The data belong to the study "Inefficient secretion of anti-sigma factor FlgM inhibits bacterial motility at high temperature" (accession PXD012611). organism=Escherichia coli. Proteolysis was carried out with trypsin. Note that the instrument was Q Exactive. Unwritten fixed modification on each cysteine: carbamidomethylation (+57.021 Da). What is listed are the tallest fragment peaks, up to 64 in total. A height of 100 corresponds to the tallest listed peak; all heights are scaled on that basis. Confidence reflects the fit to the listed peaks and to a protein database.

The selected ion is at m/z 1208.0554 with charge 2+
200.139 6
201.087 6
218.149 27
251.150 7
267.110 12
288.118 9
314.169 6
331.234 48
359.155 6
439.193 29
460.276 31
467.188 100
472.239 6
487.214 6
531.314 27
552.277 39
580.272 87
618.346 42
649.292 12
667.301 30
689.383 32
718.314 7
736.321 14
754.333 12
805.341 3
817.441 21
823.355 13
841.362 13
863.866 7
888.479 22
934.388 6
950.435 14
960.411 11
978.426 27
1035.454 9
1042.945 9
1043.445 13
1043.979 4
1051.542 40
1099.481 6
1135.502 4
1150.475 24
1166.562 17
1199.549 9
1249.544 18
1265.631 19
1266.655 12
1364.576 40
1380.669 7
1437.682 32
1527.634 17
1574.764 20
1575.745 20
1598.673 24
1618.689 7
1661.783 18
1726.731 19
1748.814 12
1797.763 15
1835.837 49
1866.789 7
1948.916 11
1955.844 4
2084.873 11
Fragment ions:
y2 +AK 218.149
y3 +L 331.234
y4 +E 460.276
y5 +A 531.314
y6 +S 618.346
y7 +A 689.383
y8 +Q 817.441
y9 +A 888.479
y10 +Y 1051.542
y11 +D 1166.562
y12 +V 1265.631
y13 +D 1380.669
y14 +G 1437.682
y16 +SH 1661.783
y17 +S 1748.814
y18 +S 1835.837
y19 +I 1948.916
b2 +AE 201.087
b4 +EH 467.188
b5 +I 580.272
b6 +S 667.301
b7 +S 754.333
b8 +S 841.362
b9 +H 978.426
b10 +G 1035.454
b11 +D 1150.475
b12 +V 1249.544
b13 +D 1364.576
b14 +Y 1527.634
b15 +A 1598.673
b16 +Q 1726.731
b16++ 863.866
b17 +A 1797.763
b19 +SA 1955.844
b20 +E 2084.873
b20++ 1042.945
b21++ +L 1099.481
y2-H2O 200.139
b6-H2O 649.292
b7-H2O 736.321
b8-H2O 823.355
b9-H2O 960.411
b18-H2O 1866.789
b18-NH3++ 934.388
a4 439.193
a5 552.277
a9 950.435
precursor-NH3++ 1199.549
int(HI) 251.150
int(EH) 267.110
int(SAE) 288.118
int(AEL) 314.169
int(ASAE) 359.155
b20++ isotope 1043.445
Matches: {"AEEHISSSHGDVDYAQASAELAK": "firm, 99%"}
Modified residues: none
Elemental formula: C101H155N29O40
Calculated monoisotopic mass: 2414.0986 Da
Cleavages seen: 19 of 22
Species: Escherichia coli
Residues the ladder does not order: A1-E2, E3-H4, A22-K23